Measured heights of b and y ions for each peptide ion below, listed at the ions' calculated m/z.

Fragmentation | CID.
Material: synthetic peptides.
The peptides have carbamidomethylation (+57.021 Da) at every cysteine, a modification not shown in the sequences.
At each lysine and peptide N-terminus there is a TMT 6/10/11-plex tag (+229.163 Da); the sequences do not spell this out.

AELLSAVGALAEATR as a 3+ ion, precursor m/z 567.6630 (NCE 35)
peak 175.1190 167 (y1+)
peak 274.1454 15 (y5++)
peak 276.1666 394 (y2+)
peak 301.2073 30 (b1+)
peak 330.6874 30 (y6++)
peak 347.2037 182 (y3+)
peak 366.2060 30 (y7++)
peak 394.7167 45 (y8++)
peak 430.2499 30 (b2+)
peak 444.2509 121 (y9++)
peak 476.2463 788 (y4+)
peak 479.7694 76 (y10++)
peak 523.2855 1000 (y11++)
peak 543.3340 258 (b3+)
peak 547.2834 893 (y5+)
peak 636.3695 30 (y13++)
peak 656.4180 167 (b4+)
peak 660.3675 258 (y6+)
peak 731.4046 182 (y7+)
peak 743.4501 45 (b5+)
peak 788.4261 470 (y8+)
peak 814.4872 227 (b6+)
peak 887.4945 45 (y9+)
peak 913.5556 91 (b7+)
peak 958.5316 15 (y10+)
peak 970.5771 30 (b8+)
peak 1041.6141 91 (b9+)
peak 1045.5636 30 (y11+)
peak 1154.6982 15 (b10+)

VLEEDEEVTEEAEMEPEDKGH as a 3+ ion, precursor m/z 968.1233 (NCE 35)
peak 285.6817 20 (y3++)
peak 329.2386 30 (b1+)
peak 442.3227 40 (b2+)
peak 456.2429 160 (y6++)
peak 520.7642 20 (y7++)
peak 570.3561 90 (y3+)
peak 571.3653 50 (b3+)
peak 586.2844 110 (y8++)
peak 685.3831 80 (y4+)
peak 686.3242 80 (y10++)
peak 700.4079 50 (b4+)
peak 750.8455 50 (y11++)
peak 814.4257 40 (y5+)
peak 815.4348 130 (b5+)
peak 865.8907 80 (y13++)
peak 911.4784 1000 (y6+)
peak 915.4249 60 (y14++)
peak 944.4774 90 (b6+)
peak 1040.5210 250 (y7+)
peak 1044.4675 40 (y16++)
peak 1073.5200 240 (b7+)
peak 1101.9810 20 (y17++)
peak 1166.5022 10 (y18++)
peak 1171.5615 250 (y8+)
peak 1172.5884 540 (b8+)
peak 1231.0236 20 (y19++)
peak 1273.6361 180 (b9+)
peak 1287.5656 20 (y20++)
peak 1300.6041 70 (y9+)
peak 1345.6357 150 (b19++)
peak 1371.6412 80 (y10+)
peak 1374.1465 170 (b20++)
peak 1402.6787 110 (b10+)
peak 1500.6838 20 (y11+)
peak 1531.7213 100 (b11+)
peak 1602.7584 70 (b12+)
peak 1629.7264 10 (y12+)
peak 1730.7740 10 (y13+)
peak 1731.8010 90 (b13+)
peak 1862.8414 20 (b14+)
peak 1991.8840 60 (b15+)

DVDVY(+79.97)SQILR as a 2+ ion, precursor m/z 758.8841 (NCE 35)
peak 288.2030 70 (y2+)
peak 345.1971 400 (b1+)
peak 401.2871 70 (y3+)
peak 430.2073 30 (y6++)
peak 444.2656 190 (b2+)
peak 529.3456 60 (y4+)
peak 537.2550 20 (y8++)
peak 559.2925 970 (b3+)
peak 586.7892 40 (y9++)
peak 616.3777 90 (y5+)
peak 658.3609 290 (b4+)
peak 859.4073 170 (y6+)
peak 901.3906 100 (b5+)
peak 958.4758 1000 (y7+)
peak 988.4226 40 (b6+)
peak 1073.5027 280 (y8+)
peak 1116.4812 180 (b7+)
peak 1172.5712 300 (y9+)
peak 1229.5653 200 (b8+)
peak 1342.6493 280 (b9+)

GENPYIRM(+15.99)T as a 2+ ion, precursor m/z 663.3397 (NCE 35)
peak 267.1009 10 (y2+)
peak 287.1917 40 (b1+)
peak 416.2343 270 (b2+)
peak 423.2020 30 (y3+)
peak 530.2772 1000 (b3+)
peak 536.2861 20 (y4+)
peak 603.8105 190 (b8++)
peak 627.3300 10 (b4+)
peak 699.3494 10 (y5+)
peak 790.3933 170 (b5+)
peak 796.4022 140 (y6+)
peak 903.4774 250 (b6+)
peak 910.4451 190 (y7+)
peak 1039.4877 20 (y8+)
peak 1059.5785 20 (b7+)

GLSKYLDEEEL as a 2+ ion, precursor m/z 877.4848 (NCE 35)
peak 287.1917 10 (b1+)
peak 400.2757 20 (b2+)
peak 487.3078 10 (b3+)
peak 504.3181 80 (b5++)
peak 560.8602 100 (b6++)
peak 618.3737 1000 (b7++)
peak 682.8950 250 (b8++)
peak 734.3926 40 (y10++)
peak 747.3407 450 (y6+)
peak 811.9375 650 (b10++)
peak 844.5657 90 (b4+)
peak 1007.6290 20 (b5+)
peak 1120.7130 20 (b6+)
peak 1235.7400 20 (b7+)
peak 1267.6619 10 (y8+)
peak 1354.6940 30 (y9+)
peak 1467.7780 20 (y10+)

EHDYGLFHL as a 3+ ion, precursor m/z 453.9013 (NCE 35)
peak 248.6395 300 (b2++)
peak 269.1608 80 (y2+)
peak 306.1530 860 (b3++)
peak 359.2128 100 (b1+)
peak 375.2027 70 (y6++)
peak 387.6846 410 (b4++)
peak 416.2292 1000 (y3+)
peak 432.7162 40 (y7++)
peak 472.7374 260 (b6++)
peak 496.2717 260 (b2+)
peak 501.2456 10 (y8++)
peak 529.3133 60 (y4+)
peak 546.2716 240 (b7++)
peak 586.3348 580 (y5+)
peak 611.2986 210 (b3+)
peak 614.8011 330 (b8++)
peak 749.3981 200 (y6+)
peak 831.3834 20 (b5+)
peak 864.4250 80 (y7+)
peak 944.4675 30 (b6+)
peak 1091.5359 20 (b7+)

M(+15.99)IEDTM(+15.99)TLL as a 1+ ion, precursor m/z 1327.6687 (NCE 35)
peak 377.2056 10 (b1+)
peak 490.2897 60 (b2+)
peak 619.3323 90 (b3+)
peak 734.3592 480 (b4+)
peak 835.4069 160 (b5+)
peak 951.4703 40 (y8+)
peak 982.4423 200 (b6+)
peak 1083.4900 270 (b7+)
peak 1196.5740 1000 (b8+)

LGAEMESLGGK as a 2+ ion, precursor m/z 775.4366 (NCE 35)
peak 343.2543 340 (b1+)
peak 376.2757 380 (y1+)
peak 400.2757 290 (b2+)
peak 433.2972 260 (y2+)
peak 471.3128 320 (b3+)
peak 490.3187 860 (y3+)
peak 575.8024 150 (y9++)
peak 600.3555 890 (b4+)
peak 603.4027 370 (y4+)
peak 604.3131 110 (y10++)
peak 690.4348 1000 (y5+)
peak 731.3959 400 (b5+)
peak 819.4774 390 (y6+)
peak 860.4385 760 (b6+)
peak 947.4705 370 (b7+)
peak 950.5178 680 (y7+)
peak 1060.5546 310 (b8+)
peak 1079.5604 300 (y8+)
peak 1117.5760 200 (b9+)
peak 1150.5975 160 (y9+)
peak 1174.5975 150 (b10+)
peak 1207.6190 770 (y10+)

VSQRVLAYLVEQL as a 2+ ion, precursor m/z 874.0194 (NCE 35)
peak 260.1605 10 (y2+)
peak 329.2386 30 (b1+)
peak 389.2031 10 (y3+)
peak 456.7950 20 (b6++)
peak 488.2715 10 (y4+)
peak 492.3136 40 (b7++)
peak 544.3292 20 (b3+)
peak 573.8453 240 (b8++)
peak 601.3555 20 (y5+)
peak 602.3585 10 (y10++)
peak 630.3873 270 (b9++)
peak 666.3877 20 (y11++)
peak 679.9215 440 (b10++)
peak 700.4304 40 (b4+)
peak 744.4428 1000 (b11++)
peak 764.4189 30 (y6+)
peak 799.4988 90 (b5+)
peak 808.4721 770 (b12++)
peak 912.5828 90 (b6+)
peak 983.6199 120 (b7+)
peak 1146.6832 160 (b8+)
peak 1203.7096 20 (y10+)
peak 1259.7673 150 (b9+)
peak 1331.7682 30 (y11+)
peak 1358.8357 200 (b10+)
peak 1418.8002 70 (y12+)
peak 1487.8783 130 (b11+)

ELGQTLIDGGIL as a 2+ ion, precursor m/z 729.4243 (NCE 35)
peak 474.2558 375 (y5+)
peak 587.3399 500 (y6+)
peak 657.3769 250 (b4+)
peak 700.4240 250 (y7+)
peak 871.5087 750 (b6+)
peak 984.5927 1000 (b7+)
peak 1099.6196 250 (b8+)
peak 1213.6626 625 (b10+)